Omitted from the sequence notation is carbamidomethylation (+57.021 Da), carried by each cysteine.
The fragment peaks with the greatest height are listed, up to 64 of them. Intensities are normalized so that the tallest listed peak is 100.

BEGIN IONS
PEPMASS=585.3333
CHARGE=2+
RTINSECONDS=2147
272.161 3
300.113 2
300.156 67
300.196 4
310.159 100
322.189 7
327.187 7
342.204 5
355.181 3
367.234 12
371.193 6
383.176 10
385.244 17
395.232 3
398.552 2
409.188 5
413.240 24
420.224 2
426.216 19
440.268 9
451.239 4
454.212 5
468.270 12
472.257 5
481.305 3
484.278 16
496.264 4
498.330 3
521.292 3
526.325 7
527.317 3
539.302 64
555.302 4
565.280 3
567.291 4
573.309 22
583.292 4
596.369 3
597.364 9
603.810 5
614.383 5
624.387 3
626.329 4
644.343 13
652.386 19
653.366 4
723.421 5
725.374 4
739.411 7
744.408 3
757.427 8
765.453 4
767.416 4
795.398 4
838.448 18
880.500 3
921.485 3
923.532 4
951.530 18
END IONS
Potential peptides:
1) LDAILAK(+226.08)LS - 0.90
PTMs: biotinylation on K7
Molecular formula: C53H92N12O15S
Theoretical neutral mass: 1168.6526 Da
Matched intensity: 48%
Cleavages seen: 5 of 8
Measured neutral mass: 1168.652 Da
Order not fixed by the main ion series: L1-A3, L8-S9
Peak assignments: y3 = 573.31, y4 = 644.34, y5 = 757.43, b3 = 300.16, b4 = 413.24, b5 = 526.33, b6 = 597.36, b7 = 951.53, y3-H2O = 555.30, y4-H2O = 626.33, y5-H2O = 739.41, y7-H2O = 923.53, b4-H2O = 395.23, a3 = 272.16, a4 = 385.24, a5 = 498.33, internal LAK(+226.08) = 539.30, internal ILAK(+226.08) = 652.39

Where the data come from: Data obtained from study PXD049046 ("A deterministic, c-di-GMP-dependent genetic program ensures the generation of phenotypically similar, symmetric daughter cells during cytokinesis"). Biological source: Myxococcus xanthus. Recorded for this sample: material: cells; treatment: biotin 100 µM and cephalexin 35 µg/ml; time: 4 h; medium: 1% CTT liquid medium; extract: streptavidin enrichment of biotinylated proteins, on-bead tryptic digest. Proteins were cut into peptides with trypsin. Instrument and fragmentation method: Orbitrap Exploris 480, HCD.